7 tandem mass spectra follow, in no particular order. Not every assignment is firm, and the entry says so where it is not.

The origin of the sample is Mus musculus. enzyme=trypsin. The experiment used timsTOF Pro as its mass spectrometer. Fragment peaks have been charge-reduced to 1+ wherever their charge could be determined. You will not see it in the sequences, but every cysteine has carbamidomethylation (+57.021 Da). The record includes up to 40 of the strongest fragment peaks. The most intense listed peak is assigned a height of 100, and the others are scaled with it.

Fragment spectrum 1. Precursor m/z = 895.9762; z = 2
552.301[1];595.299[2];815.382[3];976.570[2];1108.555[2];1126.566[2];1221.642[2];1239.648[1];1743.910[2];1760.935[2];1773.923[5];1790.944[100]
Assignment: HS(-18.01)QFIGYPITLYLEK - very low, 35%
Fragment matches: y(4) (552.301); y(8) (976.570); b(5) (595.299); b(7) (815.382); b(10) (1126.566); b(11) (1239.648); b(10)-H2O (1108.555); b(11)-H2O (1221.642); p (1790.944)

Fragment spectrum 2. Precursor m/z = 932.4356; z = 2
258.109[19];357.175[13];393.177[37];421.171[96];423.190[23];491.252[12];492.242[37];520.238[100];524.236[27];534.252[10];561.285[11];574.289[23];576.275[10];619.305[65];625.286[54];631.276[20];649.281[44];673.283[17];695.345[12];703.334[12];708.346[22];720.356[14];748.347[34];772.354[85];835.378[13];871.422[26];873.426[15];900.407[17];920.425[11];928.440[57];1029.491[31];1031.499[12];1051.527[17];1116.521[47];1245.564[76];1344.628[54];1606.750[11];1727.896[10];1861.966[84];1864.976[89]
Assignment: GAEYVVESTGVFTTM(+15.99)EK - high, 99%
Chemical formula: C81H126N18O30S
Precursor mass error: -2.2 ppm
Specificity: one end was not made by the enzyme
Fragment matches: y(3) (423.190); y(4) (524.236); y(5) (625.286); y(6) (772.354); y(7) (871.422); y(8) (928.440); y(9) (1029.491); y(10) (1116.521); y(11) (1245.564); y(12) (1344.628); y(14) (1606.750); b(3) (258.109); b(4) (421.171); b(5) (520.238); b(6) (619.305); b(7) (748.347); b(8) (835.378); y(5)-CH4SO (561.285); a(4) (393.177); a(5) (492.242); a(7) (720.356); internal EYVV (491.252)

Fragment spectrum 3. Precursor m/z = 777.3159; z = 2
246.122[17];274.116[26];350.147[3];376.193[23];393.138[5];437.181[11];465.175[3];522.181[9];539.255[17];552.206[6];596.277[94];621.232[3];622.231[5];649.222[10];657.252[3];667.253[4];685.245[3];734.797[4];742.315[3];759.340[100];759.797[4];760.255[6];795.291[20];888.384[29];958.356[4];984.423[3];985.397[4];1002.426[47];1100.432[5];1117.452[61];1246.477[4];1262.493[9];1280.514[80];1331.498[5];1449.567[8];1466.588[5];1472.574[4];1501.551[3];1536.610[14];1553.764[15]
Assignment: SWYDNEYGYSNR - high, 99%
Chemical formula: C69H88N18O24
Precursor mass error: -3.0 ppm
Specificity: one end was not made by the enzyme
Fragment matches: y(3) (376.193); y(4) (539.255); y(5) (596.277); y(6) (759.340); y(7) (888.384); y(8) (1002.426); y(9) (1117.452); y(10) (1280.514); y(11) (1466.588); b(2) (274.116); b(3) (437.181); b(4) (552.206); b(6) (795.291); b(7) (958.356); y(6)-NH3 (742.315); y(8)-H2O (984.423); y(8)-NH3 (985.397); y(9)-NH3 (1100.432); y(10)-H2O (1262.493); y(11)-NH3 (1449.567); b(5)-NH3 (649.222); a(2) (246.122); internal WY (350.147); internal YDN (393.138); internal WYD (465.175); internal YDNE (522.181)

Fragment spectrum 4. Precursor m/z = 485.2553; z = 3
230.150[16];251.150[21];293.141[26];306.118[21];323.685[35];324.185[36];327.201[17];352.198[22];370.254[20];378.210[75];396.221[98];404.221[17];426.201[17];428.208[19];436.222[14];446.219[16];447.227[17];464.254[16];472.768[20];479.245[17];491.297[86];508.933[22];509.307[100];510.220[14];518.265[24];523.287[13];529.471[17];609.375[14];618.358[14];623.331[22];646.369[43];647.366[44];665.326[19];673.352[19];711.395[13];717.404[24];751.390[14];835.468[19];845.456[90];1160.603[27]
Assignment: QIAT(-18.01)LHAQVTDM(+15.99)K - low, 60%
Fragment matches: y(4) (510.220); b(4) (396.221); b(5) (509.307); b(6) (646.369); b(6)²⁺ (323.685); b(7) (717.404); b(8) (845.456); b(9)²⁺ (472.768); b(10)²⁺ (523.287); b(11) (1160.603); y(2)-CH4SO (230.150); y(4)-CH4SO (446.219); y(6)-CH4SO (673.352); b(4)-H2O (378.210); b(5)-H2O (491.297); b(9)-NH3²⁺ (464.254); p-H2O³⁺ (479.245); internal LH (251.150)

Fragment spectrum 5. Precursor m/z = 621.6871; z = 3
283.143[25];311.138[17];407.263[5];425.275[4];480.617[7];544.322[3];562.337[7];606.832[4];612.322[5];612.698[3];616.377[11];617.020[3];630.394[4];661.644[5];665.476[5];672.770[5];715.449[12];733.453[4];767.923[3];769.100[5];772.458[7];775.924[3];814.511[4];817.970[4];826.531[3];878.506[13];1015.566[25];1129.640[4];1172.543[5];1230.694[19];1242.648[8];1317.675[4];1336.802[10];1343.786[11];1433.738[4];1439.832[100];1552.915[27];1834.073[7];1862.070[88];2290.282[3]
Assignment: YFLPITLHYVTQVIR - fairly high, 90%
Chemical formula: C91H139N21O21
Precursor mass error: -3.2 ppm
Organism: Mus musculus
Specificity: one end was not made by the enzyme
Fragment matches: y(5) (616.377); y(6) (715.449); y(7) (878.506); y(8) (1015.566); y(12) (1439.832); y(12)³⁺ (480.617); y(13) (1552.915); b(2) (311.138); a(2) (283.143); internal LPIT (425.275)

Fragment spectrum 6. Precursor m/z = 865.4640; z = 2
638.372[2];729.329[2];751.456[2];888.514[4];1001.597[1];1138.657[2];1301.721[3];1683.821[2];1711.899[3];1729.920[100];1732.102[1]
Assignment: GGQSVYHIHLHVLGGR - fairly high, 90%
Chemical formula: C77H120N26O20
Precursor mass error: -2.2 ppm
Organism: Mus musculus
Specificity: one end was not made by the enzyme
Fragment matches: y(6) (638.372); y(7) (751.456); y(8) (888.514); y(9) (1001.597); y(10) (1138.657); y(11) (1301.721); b(7) (729.329); p (1729.920)

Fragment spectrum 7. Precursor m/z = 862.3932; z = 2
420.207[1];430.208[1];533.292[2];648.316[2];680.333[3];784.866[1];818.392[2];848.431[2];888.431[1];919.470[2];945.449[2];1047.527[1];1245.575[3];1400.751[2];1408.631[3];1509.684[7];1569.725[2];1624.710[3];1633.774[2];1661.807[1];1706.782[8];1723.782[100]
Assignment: VDTYGGWGAHGGGAFSGK - fairly high, 90%
Chemical formula: C77H106N22O24
Precursor mass error: -1.8 ppm
Specificity: one end was not made by the enzyme
Fragment matches: y(8) (680.333); y(10) (888.431); y(11) (945.449); y(14) (1245.575); y(15) (1408.631); y(16) (1509.684); y(17) (1624.710); p (1723.782)